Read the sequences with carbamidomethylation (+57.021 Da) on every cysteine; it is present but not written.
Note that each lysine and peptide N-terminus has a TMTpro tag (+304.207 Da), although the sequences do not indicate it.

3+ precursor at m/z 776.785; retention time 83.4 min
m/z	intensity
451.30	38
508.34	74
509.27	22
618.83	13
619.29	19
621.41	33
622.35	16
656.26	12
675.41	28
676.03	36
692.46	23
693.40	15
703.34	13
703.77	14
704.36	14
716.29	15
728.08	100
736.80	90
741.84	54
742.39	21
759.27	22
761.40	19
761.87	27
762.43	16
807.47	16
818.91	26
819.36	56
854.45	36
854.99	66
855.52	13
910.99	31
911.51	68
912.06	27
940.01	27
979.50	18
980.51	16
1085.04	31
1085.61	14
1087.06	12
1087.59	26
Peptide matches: {"RLEVGYTLLGDDALGK": "near certain, 99%"}
Modifications: only the fixed ones; Elemental formula: C92[13C]14H176N22[15N]4O31; Monoisotopic mass: 2327.3346 Da; Explained intensity: 38%; Bonds covered: 9 of 15; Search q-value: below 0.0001; Protein: Oligopeptide ABC transporter, periplasmic oligopeptide-binding protein OppA (KY5_0067, A0A291Q0Q4); Location: 402-417; Neutral mass: 2327.333 Da
Fragment ions: 451.30 = y1; 508.34 = y2; 509.27 = y2+i; 619.29 = b8²⁺; 621.41 = y3; 622.35 = y3+i; 692.46 = y4; 703.34 = b3; 704.36 = b10²⁺; 761.87 = b11²⁺; 807.47 = y5; 819.36 = b12²⁺; 854.45 = b13²⁺; 910.99 = b14²⁺; 940.01 = b15²⁺; 979.50 = y7

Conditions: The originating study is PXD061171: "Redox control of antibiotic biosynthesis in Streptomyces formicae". Sample from Streptomyces formicae. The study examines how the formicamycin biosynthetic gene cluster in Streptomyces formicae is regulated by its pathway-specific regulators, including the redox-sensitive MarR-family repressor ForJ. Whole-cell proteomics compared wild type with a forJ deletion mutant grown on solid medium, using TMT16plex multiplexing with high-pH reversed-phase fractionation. Sample details: material: whole-cell biomass; medium: SFM agar; time: 5 days growth. The protease used was trypsin. Acquired on Orbitrap Eclipse with CID. Fragments were measured at unit resolution, so match them within 0.5 m/z.